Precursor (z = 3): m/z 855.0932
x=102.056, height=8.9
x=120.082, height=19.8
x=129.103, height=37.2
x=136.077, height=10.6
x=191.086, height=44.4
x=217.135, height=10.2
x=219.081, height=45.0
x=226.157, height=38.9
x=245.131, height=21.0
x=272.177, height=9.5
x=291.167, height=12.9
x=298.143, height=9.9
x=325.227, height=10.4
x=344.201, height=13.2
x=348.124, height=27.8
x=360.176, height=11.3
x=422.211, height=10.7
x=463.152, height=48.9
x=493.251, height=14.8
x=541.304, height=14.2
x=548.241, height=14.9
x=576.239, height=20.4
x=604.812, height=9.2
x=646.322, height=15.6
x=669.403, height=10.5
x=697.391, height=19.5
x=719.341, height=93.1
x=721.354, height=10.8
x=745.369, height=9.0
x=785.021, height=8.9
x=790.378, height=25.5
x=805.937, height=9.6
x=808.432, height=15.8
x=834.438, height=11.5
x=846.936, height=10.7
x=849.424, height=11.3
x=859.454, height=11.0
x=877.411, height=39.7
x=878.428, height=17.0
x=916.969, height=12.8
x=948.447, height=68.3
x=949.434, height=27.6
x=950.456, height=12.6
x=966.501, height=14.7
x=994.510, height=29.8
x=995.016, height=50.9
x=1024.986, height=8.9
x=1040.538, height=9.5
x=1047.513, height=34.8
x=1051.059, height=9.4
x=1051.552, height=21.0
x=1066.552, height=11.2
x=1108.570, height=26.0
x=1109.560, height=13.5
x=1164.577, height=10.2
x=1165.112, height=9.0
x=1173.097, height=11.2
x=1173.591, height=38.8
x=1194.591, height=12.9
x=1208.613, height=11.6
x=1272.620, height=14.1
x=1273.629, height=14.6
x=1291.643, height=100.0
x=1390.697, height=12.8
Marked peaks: y13 1291.643; y7 719.341; y10 948.447; y20(2+) isotope 995.016; b4 463.152; b2 219.081; a2 191.086; y9 877.411; int. PK 226.157; y1-H2O 129.103; y11 1047.513; y20(2+) 994.510; b3 348.124; y22(2+) 1108.570; y8 790.378; y21(2+) isotope 1051.552; int. PF 245.131; b5 576.239; immonium F 120.082; b17-H2O(2+) 878.428; y16(2+) 808.432; y13(2+) 646.322; a5 548.241; y5 493.251; y13-H2O 1273.629; b12 1272.620; b11-CH4SO 1109.560; int. VPF 344.201; y3 291.167; y12 1194.591; y14 1390.697; y24(2+) 1208.613; y7(2+) 360.176; parent-NH3(3+) 849.424; y23(2+) 1173.097; y4 422.211; int. PKV 325.227; int. PF-CO 217.135; y23-NH3(2+) 1164.577; int. APE 298.143; y21(2+) 1051.059; immonium E 102.056
Interpretation: M(+15.99)AEDLGVDTPKVPFVASAPEAMSGK
Conf.: 0.99
Modified residues: oxidation on M1 | Elemental formula: C111H179N27O38S2 | Calculated monoisotopic mass: 2562.2346 Da | Matched intensity: 79% | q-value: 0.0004 | Order taken from the database: G6-T9, P10-K11, P19-E20, S23-K25

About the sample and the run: The material is from Desulfofundulus sp. TPOSR. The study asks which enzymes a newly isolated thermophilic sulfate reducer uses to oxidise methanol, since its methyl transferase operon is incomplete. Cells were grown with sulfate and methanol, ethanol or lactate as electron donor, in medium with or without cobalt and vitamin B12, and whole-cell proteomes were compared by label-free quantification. Sample conditions: strain: TPOSR (DSM 110707); genome: GCF_011393055.1; material: cells; treatment: methanol (20 mM) as electron donor; time: mid-exponential phase. Proteolysis was carried out with trypsin. Mass spectrometer: Orbitrap Exploris 480. Fragmentation method: HCD.